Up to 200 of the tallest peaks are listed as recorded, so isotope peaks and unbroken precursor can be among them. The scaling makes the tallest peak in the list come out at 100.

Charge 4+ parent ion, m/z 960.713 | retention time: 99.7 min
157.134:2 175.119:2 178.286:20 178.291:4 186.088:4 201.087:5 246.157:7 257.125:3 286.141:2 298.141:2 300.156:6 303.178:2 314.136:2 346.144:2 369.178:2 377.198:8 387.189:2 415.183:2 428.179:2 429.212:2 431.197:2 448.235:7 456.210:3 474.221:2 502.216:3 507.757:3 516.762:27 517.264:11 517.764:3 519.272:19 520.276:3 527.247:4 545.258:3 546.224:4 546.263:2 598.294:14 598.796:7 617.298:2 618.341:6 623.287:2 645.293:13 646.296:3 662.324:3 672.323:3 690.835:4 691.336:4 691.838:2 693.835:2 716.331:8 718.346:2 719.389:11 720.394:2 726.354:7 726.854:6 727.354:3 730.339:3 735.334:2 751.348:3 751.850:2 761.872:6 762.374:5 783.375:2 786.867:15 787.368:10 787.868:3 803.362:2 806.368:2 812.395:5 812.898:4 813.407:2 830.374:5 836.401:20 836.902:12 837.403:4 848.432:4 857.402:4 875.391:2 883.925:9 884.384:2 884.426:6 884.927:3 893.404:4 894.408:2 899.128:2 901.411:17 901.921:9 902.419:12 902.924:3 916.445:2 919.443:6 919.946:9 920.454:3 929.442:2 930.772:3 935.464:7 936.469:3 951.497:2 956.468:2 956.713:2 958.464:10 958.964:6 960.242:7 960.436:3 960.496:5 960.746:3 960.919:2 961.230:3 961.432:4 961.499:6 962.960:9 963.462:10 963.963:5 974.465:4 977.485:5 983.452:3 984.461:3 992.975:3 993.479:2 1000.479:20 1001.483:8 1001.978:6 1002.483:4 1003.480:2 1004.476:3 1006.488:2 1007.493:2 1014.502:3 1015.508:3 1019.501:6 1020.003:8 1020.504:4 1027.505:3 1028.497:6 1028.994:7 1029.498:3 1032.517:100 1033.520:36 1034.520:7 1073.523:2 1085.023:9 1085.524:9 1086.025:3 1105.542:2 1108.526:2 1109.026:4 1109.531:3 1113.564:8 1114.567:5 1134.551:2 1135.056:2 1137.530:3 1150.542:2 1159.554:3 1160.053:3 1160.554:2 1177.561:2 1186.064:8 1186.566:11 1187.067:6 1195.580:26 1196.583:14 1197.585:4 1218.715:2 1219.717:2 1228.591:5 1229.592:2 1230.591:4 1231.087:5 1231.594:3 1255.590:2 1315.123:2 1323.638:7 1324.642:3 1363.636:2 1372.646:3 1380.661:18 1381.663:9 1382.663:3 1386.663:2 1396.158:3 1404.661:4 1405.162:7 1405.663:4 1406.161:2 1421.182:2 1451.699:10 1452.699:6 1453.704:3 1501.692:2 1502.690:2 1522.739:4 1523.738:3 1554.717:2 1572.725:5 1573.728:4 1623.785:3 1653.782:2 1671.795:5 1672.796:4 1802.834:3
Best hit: AEVMDVANAVLDGTDAVMLSAE(+14.02)TAAGQYPSETVAAMAR
Confidence in the match: 90%
Alternatives: none
Chemical formula: C161H263N43O59S3
Theoretical neutral mass: 3838.8063 Da
Cleavages seen: 35 of 37
Species: Escherichia coli
Precursor neutral mass: 3838.823 Da
Order not fixed by the main ion series: A1-E2, G13-T14
Fragment matches: 175.119 = y1, 186.088 = internal-AN, 201.087 = b2, 246.157 = y2, 257.125 = internal-ANA, 286.141 = internal-DVA, 300.156 = b3, 314.136 = internal-PSE, 346.144 = internal-VMD, 377.198 = y3, 387.189 = internal-LDGT, 415.183 = internal-PSET, 431.197 = b4, 448.235 = y4, 507.757 = y10-H2O++, 516.762 = y10++, 517.264 = y10++ isotope, 517.764 = y10++ 2nd isotope, 519.272 = y5, 520.276 = y5 isotope, 546.224 = b5, 598.294 = y11++, 598.796 = y11++ isotope, 617.298 = a6, 618.341 = y6, 645.293 = b6, 646.296 = b6 isotope, 662.324 = y12++, 690.835 = y13++, 691.336 = y13++ isotope, 691.838 = y13++ 2nd isotope, 716.331 = b7, 719.389 = y7, 720.394 = y7 isotope, 726.354 = y14++, 726.854 = y14++ isotope, 727.354 = y14++ 2nd isotope, 761.872 = y15++, 762.374 = y15++ isotope, 812.395 = y16++, 812.898 = y16++ isotope, 813.407 = y16++ 2nd isotope, 830.374 = b8, 848.432 = y8, 883.925 = y17++, 884.384 = b9-NH3, 884.426 = y17++ isotope, 884.927 = y17++ 2nd isotope, 901.411 = b9, 902.419 = b9 isotope, 919.443 = y18++, 919.946 = y18++ isotope, 920.454 = y18++ 2nd isotope, 935.464 = y9, 936.469 = y9 isotope, 962.960 = y19++, 963.462 = y19++ isotope, 963.963 = y19++ 2nd isotope, 983.452 = b10-NH3, 984.461 = b10-NH3 isotope, 1000.479 = b10, 1001.483 = b10 isotope, 1002.483 = b10 2nd isotope, 1003.480 = b10 3rd isotope, 1014.502 = y10-H2O, 1015.508 = y10-H2O isotope, 1019.501 = y20++, 1020.003 = y20++ isotope, 1020.504 = y20++ 2nd isotope, 1032.517 = y10, 1033.520 = y10 isotope, 1034.520 = y10 2nd isotope, 1085.023 = y21++, 1085.524 = y21++ isotope, 1086.025 = y21++ 2nd isotope, 1113.564 = b11, 1114.567 = b11 isotope, 1134.551 = y22++, 1135.056 = y22++ isotope, 1177.561 = y11-H2O, 1195.580 = y11, 1196.583 = y11 isotope, 1197.585 = y11 2nd isotope, 1228.591 = b12, 1229.592 = b12 isotope, 1323.638 = y12, 1324.642 = y12 isotope, 1363.636 = y13-NH3, 1380.661 = y13, 1381.663 = y13 isotope, 1382.663 = y13 2nd isotope, 1386.663 = b14, 1451.699 = y14, 1452.699 = y14 isotope, 1453.704 = y14 2nd isotope, 1501.692 = b15, 1502.690 = b15 isotope, 1522.739 = y15, 1523.738 = y15 isotope, 1554.717 = b16-H2O, 1572.725 = b16, 1573.728 = b16 isotope, 1623.785 = y16, 1653.782 = b17-H2O, 1671.795 = b17, 1672.796 = b17 isotope, 1802.834 = b18

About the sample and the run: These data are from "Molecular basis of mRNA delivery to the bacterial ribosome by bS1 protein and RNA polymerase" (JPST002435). Sample: Escherichia coli. Conditions of this sample: fraction: peptide SEC fraction 5. The proteins underwent trypsin digestion. Fragmentation: HCD; instrument: Orbitrap Fusion Lumos.